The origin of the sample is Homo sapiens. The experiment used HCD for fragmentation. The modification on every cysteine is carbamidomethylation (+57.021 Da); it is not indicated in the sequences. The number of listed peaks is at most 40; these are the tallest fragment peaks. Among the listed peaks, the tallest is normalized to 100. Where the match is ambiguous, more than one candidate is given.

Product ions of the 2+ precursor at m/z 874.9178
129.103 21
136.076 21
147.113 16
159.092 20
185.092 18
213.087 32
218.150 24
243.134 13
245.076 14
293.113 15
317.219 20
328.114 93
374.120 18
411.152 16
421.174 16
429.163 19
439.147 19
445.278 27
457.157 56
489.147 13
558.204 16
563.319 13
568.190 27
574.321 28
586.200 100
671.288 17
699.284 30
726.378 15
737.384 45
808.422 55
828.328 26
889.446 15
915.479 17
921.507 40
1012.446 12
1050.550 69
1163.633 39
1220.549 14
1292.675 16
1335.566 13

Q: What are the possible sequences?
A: PDDEEIELAYEQVAK (prob. 0.99)

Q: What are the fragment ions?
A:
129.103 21 y1-H2O
136.076 21 imm(Y)
147.113 16 y1
159.092 20 ?
185.092 18 a2
213.087 32 b2
218.150 24 y2
243.134 13 int EI
245.076 14 int DE
293.113 15 int YE
317.219 20 y3
328.114 93 b3
374.120 18 int DEE
411.152 16 ?
421.174 16 int YEQ
429.163 19 a4
439.147 19 b4-H2O
445.278 27 y4
457.157 56 b4
489.147 13 int DDEE
558.204 16 a5
563.319 13 ?
568.190 27 b5-H2O
574.321 28 y5
586.200 100 b5
671.288 17 a6
699.284 30 b6
726.378 15 ?
737.384 45 y6
808.422 55 y7
828.328 26 b7
889.446 15 ?
915.479 17 ?
921.507 40 y8
1012.446 12 b9
1050.550 69 y9
1163.633 39 y10
1220.549 14 ?
1292.675 16 y11
1335.566 13 ?

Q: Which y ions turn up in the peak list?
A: y1, y2, y3, y4, y5, y6, y7, y8, y9, y10 and y11.

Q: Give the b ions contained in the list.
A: b2, b3, b4, b5, b6, b7 and b9.

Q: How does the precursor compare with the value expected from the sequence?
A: Calc. m/z 874.9149, error +3.3 ppm.